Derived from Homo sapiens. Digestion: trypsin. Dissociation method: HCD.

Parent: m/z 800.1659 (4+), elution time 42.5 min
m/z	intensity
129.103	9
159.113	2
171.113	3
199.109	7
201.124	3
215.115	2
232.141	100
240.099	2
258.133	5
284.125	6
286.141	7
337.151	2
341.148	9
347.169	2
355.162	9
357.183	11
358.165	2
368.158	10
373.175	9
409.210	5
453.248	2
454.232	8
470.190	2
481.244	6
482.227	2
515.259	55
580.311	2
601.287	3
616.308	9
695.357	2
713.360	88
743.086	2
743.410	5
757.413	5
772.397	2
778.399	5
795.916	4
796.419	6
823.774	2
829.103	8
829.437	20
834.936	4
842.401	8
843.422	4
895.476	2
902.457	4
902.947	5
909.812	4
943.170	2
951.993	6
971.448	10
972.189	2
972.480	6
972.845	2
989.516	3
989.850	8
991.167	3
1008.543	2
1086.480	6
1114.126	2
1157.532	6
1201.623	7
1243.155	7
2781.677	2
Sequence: GDLSVEEVMKIKAEIKAAKADEEPTPADGR (fairly confident)
Formula: C136H229N37O49S
Calculated mass: 3196.6286 Da
Explained intensity: 79%
Matched peaks:
129.103	9	n/a
159.113	2	n/a
171.113	3	int(PT-CO)
199.109	7	int(PT)
201.124	3	int(LS)
215.115	2	y2-NH3
232.141	100	y2
240.099	2	n/a
258.133	5	y5++
284.125	6	int(PAD)
286.141	7	b3
337.151	2	n/a
341.148	9	int(PADG)
347.169	2	y3
355.162	9	b4-H2O
357.183	11	y7++
358.165	2	int(VEE)
368.158	10	n/a
373.175	9	b4
409.210	5	n/a
453.248	2	n/a
454.232	8	b5-H2O
470.190	2	n/a
481.244	6	n/a
482.227	2	int(PTPAD)
515.259	55	y5
580.311	2	n/a
601.287	3	b6
616.308	9	y6
695.357	2	y7-H2O
713.360	88	y7
743.086	2	b21+++
743.410	5	n/a
757.413	5	n/a
772.397	2	n/a
778.399	5	y15++
795.916	4	precursor-NH3++++
796.419	6	n/a
823.774	2	n/a
829.103	8	b23+++
829.437	20	b23+++ isotope
834.936	4	y16++
842.401	8	y8
843.422	4	n/a
895.476	2	n/a
902.457	4	n/a
902.947	5	n/a
909.812	4	n/a
943.170	2	n/a
951.993	6	n/a
971.448	10	y9
972.189	2	n/a
972.480	6	n/a
972.845	2	n/a
989.516	3	b28+++
989.850	8	b28+++ isotope
991.167	3	n/a
1008.543	2	n/a
1086.480	6	y10
1114.126	2	n/a
1157.532	6	n/a
1201.623	7	b11
1243.155	7	b23++
2781.677	2	n/a